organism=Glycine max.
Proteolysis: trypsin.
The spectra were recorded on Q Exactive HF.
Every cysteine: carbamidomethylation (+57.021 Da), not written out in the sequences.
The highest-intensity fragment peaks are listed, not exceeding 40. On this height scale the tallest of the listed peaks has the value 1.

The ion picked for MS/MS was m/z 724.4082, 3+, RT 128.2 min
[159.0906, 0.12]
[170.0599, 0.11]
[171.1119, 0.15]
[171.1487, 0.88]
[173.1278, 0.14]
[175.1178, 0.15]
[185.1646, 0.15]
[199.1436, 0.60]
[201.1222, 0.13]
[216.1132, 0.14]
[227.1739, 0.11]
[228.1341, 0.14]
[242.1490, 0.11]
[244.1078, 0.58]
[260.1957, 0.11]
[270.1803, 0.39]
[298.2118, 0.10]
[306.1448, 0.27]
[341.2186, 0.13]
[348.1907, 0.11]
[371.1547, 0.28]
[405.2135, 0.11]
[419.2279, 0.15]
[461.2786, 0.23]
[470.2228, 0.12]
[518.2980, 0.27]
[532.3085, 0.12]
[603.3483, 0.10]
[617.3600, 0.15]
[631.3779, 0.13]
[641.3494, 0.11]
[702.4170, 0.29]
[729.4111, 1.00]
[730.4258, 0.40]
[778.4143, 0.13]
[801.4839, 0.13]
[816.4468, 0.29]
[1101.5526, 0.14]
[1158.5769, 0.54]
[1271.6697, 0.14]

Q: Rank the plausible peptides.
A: VVAAYLLAVLGGNNSPSADVIK (secure, 99%)

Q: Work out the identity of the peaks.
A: 260.1957 y(2), 729.4111 y(7), 816.4468 y(8), 1101.5526 y(11), 1158.5769 y(12), 1271.6697 y(13), 199.1436 b(2), 270.1803 b(3), 341.2186 b(4), 617.3600 b(6), 801.4839 b(8), 171.1487 a(2), 171.1119 internal-VA, 227.1739 internal-LL, 228.1341 internal-LGG, 242.1490 internal-VAA, 298.2118 internal-LLA, 306.1448 internal-AAY, 348.1907 internal-AYL, 371.1547 internal-PSAD, 405.2135 internal-VAAY, 419.2279 internal-AAYL, 470.2228 internal-PSADV

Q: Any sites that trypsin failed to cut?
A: Missed sites: 0.

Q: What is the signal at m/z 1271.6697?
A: What appears at m/z 1271.6697 is y(13), namely the last 13 residues (LGGNNSPSADVIK), charge 1+.

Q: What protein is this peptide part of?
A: Uncharacterized protein (LOC100499761, C6SWA9), residues 3 to 24.

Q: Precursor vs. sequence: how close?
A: That is an error of +1.4 ppm, since the calculated m/z is 724.4072.